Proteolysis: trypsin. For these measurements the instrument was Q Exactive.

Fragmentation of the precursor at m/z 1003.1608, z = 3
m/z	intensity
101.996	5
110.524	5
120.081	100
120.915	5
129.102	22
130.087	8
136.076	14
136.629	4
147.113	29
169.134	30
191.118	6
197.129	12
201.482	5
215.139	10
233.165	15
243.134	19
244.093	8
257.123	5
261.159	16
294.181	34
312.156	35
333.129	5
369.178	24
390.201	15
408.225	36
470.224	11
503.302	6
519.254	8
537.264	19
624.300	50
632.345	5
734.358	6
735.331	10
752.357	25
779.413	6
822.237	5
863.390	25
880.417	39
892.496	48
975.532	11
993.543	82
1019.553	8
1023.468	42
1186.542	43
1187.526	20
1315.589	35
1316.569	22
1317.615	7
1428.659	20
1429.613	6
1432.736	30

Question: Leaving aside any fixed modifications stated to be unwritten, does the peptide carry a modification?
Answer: Yes. The peptide carries the following: methylation on E18.

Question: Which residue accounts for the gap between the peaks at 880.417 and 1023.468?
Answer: That is a gap of 143.051, so it matches glutamate (E) with methylation (residue mass 143.058).

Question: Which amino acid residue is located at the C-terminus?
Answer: It is lysine (K).

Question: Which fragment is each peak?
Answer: 147.11 y1 +K | 294.18 y2 +F | 408.23 y3 +N | 537.26 y4 +E | 624.30 y5 +S | 752.36 y6 +Q | 880.42 y7 +Q | 1023.47 y8 +E[Methyl] | 1186.54 y9 +Y | 1315.59 y10 +E | 1428.66 y11 +L | 503.30 b4 | 632.35 b5 +E | 779.41 b6 +F | 390.20 b6++ | 892.50 b7 +I | 993.54 b8 +T | 1432.74 b13 | 129.10 y1-H2O | 130.09 y1-NH3 | 519.25 y4-H2O | 734.36 y6-H2O | 735.33 y6-NH3 | 863.39 y7-NH3 | 975.53 b8-H2O | 169.13 internal PV-CO | 197.13 internal PV | 215.14 internal IT | 233.17 internal FI-CO | 243.13 internal IE | 244.09 internal EN | 257.12 internal QQ | 261.16 internal FI | 312.16 internal PVD | 369.18 internal PVDG | 120.08 imm F | 136.08 imm Y

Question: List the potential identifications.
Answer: KFNIEFITPVDGAFLEYE[Methyl]QQSENFK
Posterior probability: 90%
Lower-ranked matches: none found

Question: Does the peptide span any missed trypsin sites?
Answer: Missed sites: 1, after K1.

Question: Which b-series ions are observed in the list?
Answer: b4, b5, b6, b7, b8 and b13.